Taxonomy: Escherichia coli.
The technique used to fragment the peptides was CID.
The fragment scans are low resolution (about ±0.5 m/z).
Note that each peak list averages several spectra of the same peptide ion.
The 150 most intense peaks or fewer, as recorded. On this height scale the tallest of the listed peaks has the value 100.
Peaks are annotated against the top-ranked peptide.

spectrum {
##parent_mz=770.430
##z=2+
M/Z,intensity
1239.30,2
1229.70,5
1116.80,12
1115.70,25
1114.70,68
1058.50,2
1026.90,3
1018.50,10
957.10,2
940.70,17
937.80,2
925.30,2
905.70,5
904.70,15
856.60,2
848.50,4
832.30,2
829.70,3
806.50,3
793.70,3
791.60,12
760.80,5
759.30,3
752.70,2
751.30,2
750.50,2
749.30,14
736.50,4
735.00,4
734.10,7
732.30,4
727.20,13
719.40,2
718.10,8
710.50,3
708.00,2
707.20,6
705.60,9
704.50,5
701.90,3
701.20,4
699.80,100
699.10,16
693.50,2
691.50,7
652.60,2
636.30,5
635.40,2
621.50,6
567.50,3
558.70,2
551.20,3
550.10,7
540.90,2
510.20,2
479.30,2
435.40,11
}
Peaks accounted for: 435.40 is y_3, 621.50 is y_5, 636.30 is b_7, 699.80 is y_13++, 749.30 is b_8, 791.60 is y_7, 806.50 is b_9, 904.70 is y_8, 905.70 is y_8 13C, 1114.70 is y_10, 1115.70 is y_10 13C, 1229.70 is y_11
Likeliest peptide: AAPADPILGLADLFR
Match confidence: 0.99
Calculated mass: 1538.8457 Da; Cleavages seen: 8 of 14; Protein match: Aspartate aminotransferase (aspC, P00509); Residues: 7-21; Protein's organism: Escherichia coli